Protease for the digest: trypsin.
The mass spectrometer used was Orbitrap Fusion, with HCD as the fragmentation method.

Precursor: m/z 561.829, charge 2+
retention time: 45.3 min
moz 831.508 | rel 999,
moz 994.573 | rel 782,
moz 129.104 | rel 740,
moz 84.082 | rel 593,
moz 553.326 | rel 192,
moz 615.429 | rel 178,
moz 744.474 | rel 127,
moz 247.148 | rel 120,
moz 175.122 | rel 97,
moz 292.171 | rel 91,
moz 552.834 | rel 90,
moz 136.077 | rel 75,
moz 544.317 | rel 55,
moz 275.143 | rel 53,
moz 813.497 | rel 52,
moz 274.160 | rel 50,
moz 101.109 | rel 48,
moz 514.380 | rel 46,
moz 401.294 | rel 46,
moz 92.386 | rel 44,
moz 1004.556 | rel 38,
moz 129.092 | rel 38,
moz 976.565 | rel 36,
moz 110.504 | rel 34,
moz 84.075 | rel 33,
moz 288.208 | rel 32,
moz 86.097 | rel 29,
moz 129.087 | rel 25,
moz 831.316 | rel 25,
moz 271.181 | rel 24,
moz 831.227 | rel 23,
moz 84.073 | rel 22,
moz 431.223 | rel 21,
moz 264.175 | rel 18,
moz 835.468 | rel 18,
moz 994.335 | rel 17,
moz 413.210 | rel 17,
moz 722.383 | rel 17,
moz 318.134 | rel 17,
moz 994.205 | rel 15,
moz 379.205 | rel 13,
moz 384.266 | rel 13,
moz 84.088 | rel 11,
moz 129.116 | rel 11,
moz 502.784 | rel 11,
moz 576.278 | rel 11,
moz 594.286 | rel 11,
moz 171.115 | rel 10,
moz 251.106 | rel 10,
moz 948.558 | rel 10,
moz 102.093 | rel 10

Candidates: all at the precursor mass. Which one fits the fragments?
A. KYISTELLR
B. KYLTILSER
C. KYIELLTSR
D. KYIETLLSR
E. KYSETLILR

The answer is E, KYSETLILR. Matched b and y ions by option: 9 for A, 5 for B, 5 for C, 5 for D and 13 for E.

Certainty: near certain
Marked peaks: 831.51: y7 | 994.57: y8 | 84.08: imm K-NH3 | 553.33: p-NH3^2 | 615.43: y5 | 744.47: y6 | 175.12: y1 | 292.17: b2 | 552.83: p-H2O^2 | 136.08: imm Y | 275.14: b2-NH3 | 813.50: y7-H2O | 274.16: b2-H2O | 101.11: a1 | 514.38: y4 | 401.29: y3 | 976.57: y8-H2O | 288.21: y2 | 86.10: imm L/I | 271.18: y2-NH3 | 431.22: int. SETL | 264.18: a2 | 835.47: b7 | 722.38: b6 | 318.13: int. SET | 379.21: b3 | 384.27: y3-NH3 | 129.12: imm R | 251.11: int. YS | 948.56: b8